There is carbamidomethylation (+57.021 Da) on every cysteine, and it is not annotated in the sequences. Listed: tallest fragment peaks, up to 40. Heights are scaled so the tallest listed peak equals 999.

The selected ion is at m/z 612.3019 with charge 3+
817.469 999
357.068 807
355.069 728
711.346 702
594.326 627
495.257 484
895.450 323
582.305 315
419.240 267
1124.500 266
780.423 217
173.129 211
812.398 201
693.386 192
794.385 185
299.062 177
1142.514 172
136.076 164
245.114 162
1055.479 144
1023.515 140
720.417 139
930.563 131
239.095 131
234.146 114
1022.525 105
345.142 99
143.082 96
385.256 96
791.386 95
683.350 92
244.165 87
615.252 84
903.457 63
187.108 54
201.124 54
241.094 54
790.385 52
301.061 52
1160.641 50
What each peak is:
| m/z | ion |
|---|---|
| 234.146 | y2 |
| 495.257 | y5 |
| 594.326 | y6 |
| 693.386 | y7 |
| 780.423 | y8 |
| 895.450 | y9 |
| 1023.515 | y10 |
| 419.240 | b3 |
| 582.305 | b4 |
| 711.346 | b5 |
| 812.398 | b6 |
| 1055.479 | b8 |
| 1142.514 | b9 |
| 794.385 | b6-H2O |
| 1124.500 | b9-H2O |
| 683.350 | a5 |
| 187.108 | int(SV) |
| 345.142 | int(TQD) |
| 136.076 | Imm-Y |
Proposed peptide: RYVYETQDSVVGGFSK (very strong, 99%)
Modifications: none
Precursor error: -3.2 ppm
Matched intensity: 52%
Bonds covered: 10 of 15
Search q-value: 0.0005
Protein match: Geranylgeranyl transferase type-1 subunit beta (LOC113503305, A0A7E5WLF7)
Precursor neutral mass: 1833.884 Da
Order not fixed by the main ion series: R1-V3, G12-F14, S15-K16

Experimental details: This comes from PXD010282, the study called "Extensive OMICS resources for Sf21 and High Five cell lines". Species listed for the study: Spodoptera frugiperda and Trichoplusia ni. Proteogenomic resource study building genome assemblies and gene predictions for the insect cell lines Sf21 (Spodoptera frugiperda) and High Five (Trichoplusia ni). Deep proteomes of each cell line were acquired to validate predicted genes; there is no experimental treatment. The sample: strain: High Five; material: cells; extract: tryptic peptides, high pH reversed-phase prefractionated; method: MaxQuant Andromeda peak list, HCD FTMS. Proteins were cut into peptides with trypsin. Where isotope peaks gave a fragment's charge, it was converted to its singly charged m/z.